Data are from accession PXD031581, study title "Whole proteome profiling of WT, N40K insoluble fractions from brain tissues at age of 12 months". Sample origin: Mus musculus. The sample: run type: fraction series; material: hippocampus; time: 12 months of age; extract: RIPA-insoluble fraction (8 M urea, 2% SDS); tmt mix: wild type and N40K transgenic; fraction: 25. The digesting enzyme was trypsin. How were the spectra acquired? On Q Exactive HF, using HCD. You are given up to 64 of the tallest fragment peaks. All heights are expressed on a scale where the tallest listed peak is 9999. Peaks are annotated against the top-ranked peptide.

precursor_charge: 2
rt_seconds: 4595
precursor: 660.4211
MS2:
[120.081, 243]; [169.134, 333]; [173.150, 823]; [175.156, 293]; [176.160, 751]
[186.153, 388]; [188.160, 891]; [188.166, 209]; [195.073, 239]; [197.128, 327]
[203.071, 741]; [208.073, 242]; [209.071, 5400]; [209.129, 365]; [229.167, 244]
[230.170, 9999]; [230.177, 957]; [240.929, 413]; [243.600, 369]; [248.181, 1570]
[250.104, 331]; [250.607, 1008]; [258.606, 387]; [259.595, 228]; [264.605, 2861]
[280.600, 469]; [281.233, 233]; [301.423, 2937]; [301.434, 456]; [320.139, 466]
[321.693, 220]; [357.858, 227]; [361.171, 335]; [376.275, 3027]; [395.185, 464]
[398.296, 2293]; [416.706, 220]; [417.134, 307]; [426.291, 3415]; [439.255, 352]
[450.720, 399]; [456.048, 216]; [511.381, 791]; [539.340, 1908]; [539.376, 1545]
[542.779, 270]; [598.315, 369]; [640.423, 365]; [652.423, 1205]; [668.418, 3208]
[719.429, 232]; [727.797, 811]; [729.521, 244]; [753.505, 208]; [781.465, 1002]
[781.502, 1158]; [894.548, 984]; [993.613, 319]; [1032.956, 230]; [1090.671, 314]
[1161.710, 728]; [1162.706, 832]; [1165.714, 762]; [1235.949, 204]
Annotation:
m/z 376.275: y1 +K(tmt)
m/z 539.340: y2 +Y
m/z 652.423: y3 +L
m/z 781.465: y4 +E
m/z 894.548: y5 +I
m/z 993.613: y6 +V
m/z 426.291: b2 +(tmt)-PV
m/z 539.376: b3 +I
m/z 668.418: b4 +E
m/z 781.502: b5 +L
m/z 398.296: a2
m/z 511.381: a3
m/z 640.423: a4
m/z 753.505: a5
m/z 230.170: whole tag
Rank 1: (tmt)-PVIELYK(tmt) (confidence 0.99)
Chemical formula: C58[13C]8H108N10[15N]2O15 | Calculated monoisotopic mass: 1318.8266 Da | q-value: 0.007 | Protein match: Adenylate kinase 4, mitochondrial (Ak4, Q9WUR9) | Taxon: Mus musculus | Residues the ladder does not order: none